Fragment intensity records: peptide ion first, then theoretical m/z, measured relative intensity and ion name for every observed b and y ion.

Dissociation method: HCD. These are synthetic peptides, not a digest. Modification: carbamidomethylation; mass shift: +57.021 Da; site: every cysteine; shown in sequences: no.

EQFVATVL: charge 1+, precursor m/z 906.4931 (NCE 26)
258.1085 : 48% [b2+]
405.1768 : 100% [b3+]
504.2453 : 72% [b4+]
575.2824 : 66% [b5+]
676.3301 : 85% [b6+]
775.3985 : 60% [b7+]

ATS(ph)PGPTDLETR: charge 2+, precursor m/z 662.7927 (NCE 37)
173.0921 : 6% [b2+]
175.1190 : 17% [y1+]
276.1666 : 31% [y2+]
340.0904 : 3% [b3+]
405.2092 : 8% [y3+]
416.2140 : 39% [y7++]
444.7247 : 2% [y8++]
493.2511 : 15% [y9++]
518.2933 : 33% [y4+]
633.3203 : 24% [y5+]
734.3679 : 27% [y6+]
831.4207 : 100% [y7+]
888.4421 : 48% [y8+]
985.4949 : 34% [y9+]

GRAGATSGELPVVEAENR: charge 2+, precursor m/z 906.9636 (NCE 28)
175.1190 : 45% [y1+]
214.1299 : 17% [b2+]
289.1619 : 100% [y2+]
489.2416 : 79% [y4+]
499.2567 : 12% [b11++]
598.3251 : 12% [b13++]
618.2842 : 14% [y5+]
698.3650 : 7% [b15++]
717.3526 : 14% [y6+]
787.3693 : 54% [b9+]
878.4528 : 8% [y17++]
900.4534 : 60% [b10+]
913.4738 : 94% [y8+]
1026.5579 : 55% [y9+]
1096.5746 : 21% [b12+]
1155.6005 : 8% [y10+]
1195.6429 : 33% [b13+]
1212.6219 : 22% [y11+]
1299.6539 : 27% [y12+]
1324.6855 : 90% [b14+]
1395.7227 : 14% [b15+]
1400.7015 : 21% [y13+]
1524.7653 : 82% [b16+]
1528.7601 : 13% [y15+]
1599.7972 : 32% [y16+]
1638.8082 : 32% [b17+]

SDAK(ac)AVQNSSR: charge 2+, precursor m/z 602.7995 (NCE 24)
175.1190 : 3% [y1+]
203.0663 : 7% [b2+]
262.1510 : 6% [y2+]
274.1034 : 7% [b3+]
349.1830 : 11% [y3+]
444.2089 : 43% [b4+]
463.2259 : 25% [y4+]
466.2514 : 24% [y8++]
501.7700 : 31% [y9++]
515.2460 : 31% [b5+]
591.2845 : 60% [y5+]
614.3144 : 21% [b6+]
690.3529 : 57% [y6+]
742.3730 : 5% [b7+]
761.3900 : 100% [y7+]
856.4159 : 3% [b8+]
931.4955 : 15% [y8+]
943.4479 : 1% [b9+]
1002.5327 : 5% [y9+]

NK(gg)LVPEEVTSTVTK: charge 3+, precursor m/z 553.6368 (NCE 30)
147.1128 : 10% [y1+]
248.1605 : 17% [y2+]
318.6818 : 4% [y6++]
333.7003 : 5% [b5++]
347.2289 : 7% [y3+]
357.1881 : 16% [b2+]
398.2216 : 3% [b6++]
448.2766 : 9% [y4+]
462.7429 : 6% [b7++]
470.2722 : 27% [b3+]
535.3086 : 41% [y5+]
545.7850 : 45% [y10++]
562.8010 : 2% [b9++]
569.3406 : 74% [b4+]
636.3563 : 100% [y6+]
666.3933 : 3% [b5+]
735.4247 : 39% [y7+]
795.4359 : 22% [b6+]
864.4673 : 32% [y8+]
924.4785 : 43% [b7+]
993.5099 : 9% [y9+]
1023.5469 : 4% [b8+]
1090.5626 : 10% [y10+]

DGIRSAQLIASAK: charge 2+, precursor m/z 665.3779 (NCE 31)
147.1128 : 23% [y1+]
173.0557 : 1% [b2+]
218.1499 : 16% [y2+]
286.1397 : 5% [b3+]
305.1819 : 23% [y3+]
364.6879 : 4% [b7++]
376.2191 : 19% [y4+]
421.2299 : 14% [b8++]
442.2408 : 3% [b4+]
477.7720 : 10% [b9++]
489.3031 : 4% [y5+]
513.2905 : 7% [b10++]
556.8066 : 2% [b11++]
592.3251 : 1% [b12++]
602.3872 : 2% [y6+]
607.8644 : 100% [y12++]
728.3686 : 13% [b7+]
801.4828 : 2% [y8+]
841.4526 : 23% [b8+]
888.5149 : 3% [y9+]
954.5367 : 16% [b9+]
1025.5739 : 14% [b10+]
1112.6058 : 9% [b11+]
1183.6429 : 11% [b12+]

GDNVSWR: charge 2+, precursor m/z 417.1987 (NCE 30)
173.0557 : 16% [b2+]
175.1190 : 19% [y1+]
287.0986 : 15% [b3+]
361.1983 : 26% [y2+]
386.1670 : 2% [b4+]
448.2303 : 100% [y3+]
547.2987 : 26% [y4+]
661.3416 : 26% [y5+]

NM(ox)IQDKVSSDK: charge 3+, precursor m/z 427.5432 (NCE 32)
147.1128 : 30% [y1+]
218.6055 : 2% [y4++]
262.0856 : 26% [b2+]
262.1397 : 18% [y2+]
268.1397 : 5% [y5++]
332.1872 : 8% [y6++]
349.1718 : 21% [y3+]
375.1697 : 5% [b3+]
389.7007 : 9% [y7++]
436.2038 : 100% [y4+]
453.7300 : 22% [y8++]
510.2720 : 23% [y9++]
535.2722 : 33% [y5+]
583.7897 : 4% [y10++]
663.3672 : 7% [y6+]
778.3941 : 17% [y7+]
906.4527 : 7% [y8+]

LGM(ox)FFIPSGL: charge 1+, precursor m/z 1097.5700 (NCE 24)
318.1482 : 2% [b3+]
373.2082 : 12% [y4+]
465.2166 : 2% [b4+]
486.2922 : 7% [y5+]
612.2850 : 26% [b5+]
633.3607 : 4% [y6+]
725.3691 : 100% [b6+]
822.4219 : 2% [b7+]
909.4539 : 3% [b8+]
966.4753 : 3% [b9+]